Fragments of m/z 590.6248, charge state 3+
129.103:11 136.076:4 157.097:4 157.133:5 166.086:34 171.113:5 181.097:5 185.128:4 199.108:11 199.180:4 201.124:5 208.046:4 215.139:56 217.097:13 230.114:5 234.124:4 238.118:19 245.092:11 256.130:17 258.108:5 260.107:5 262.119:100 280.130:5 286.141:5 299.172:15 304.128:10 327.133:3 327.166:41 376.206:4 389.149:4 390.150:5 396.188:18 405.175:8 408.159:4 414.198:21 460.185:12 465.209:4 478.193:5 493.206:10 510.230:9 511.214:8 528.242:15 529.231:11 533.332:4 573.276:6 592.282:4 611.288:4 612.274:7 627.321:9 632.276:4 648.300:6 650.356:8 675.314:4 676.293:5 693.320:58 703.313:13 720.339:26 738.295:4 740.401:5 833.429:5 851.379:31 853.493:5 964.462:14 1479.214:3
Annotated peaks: 166.086 y1, 280.130 y2, 693.320 y7, 185.128 b2, 573.276 b5, 720.339 b6, 851.379 b7, 964.462 b8, 262.119 y2-18, 478.193 y5-17, 675.314 y7-18, 676.293 y7-17, 703.313 b6-17, 157.133 a2, 230.114 internal TGA, 238.118 internal PTG-18, 256.130 internal PTG, 327.166 internal PTGA, 389.149 internal MQE, 390.150 internal EFM-18, 405.175 internal QEF, 408.159 internal EFM, 414.198 internal PTGAS, 460.185 internal AMQE, 528.242 internal PTGASN
Suggested sequence: LAMQEFMLLPTGASNF, 0.99
PTMs: none | Formula: C80H124N18O23S2 | Precursor mass error: -0.1 ppm | Matched intensity: 60% | Backbone bonds with an ion: 8 of 15 | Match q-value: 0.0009 | Protein's organism: Nematostella vectensis | Neutral mass: 1768.853 Da | Specificity: one end was not made by the enzyme | Order taken from the database: L1-A2, M3-E5, P10-S14

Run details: This one is from Nematostella vectensis. The proteins underwent trypsin digestion. The mass spectrometer used for acquisition was Q Exactive. Processing: isotope clusters collapsed and converted to charge 1; other peaks left as measured.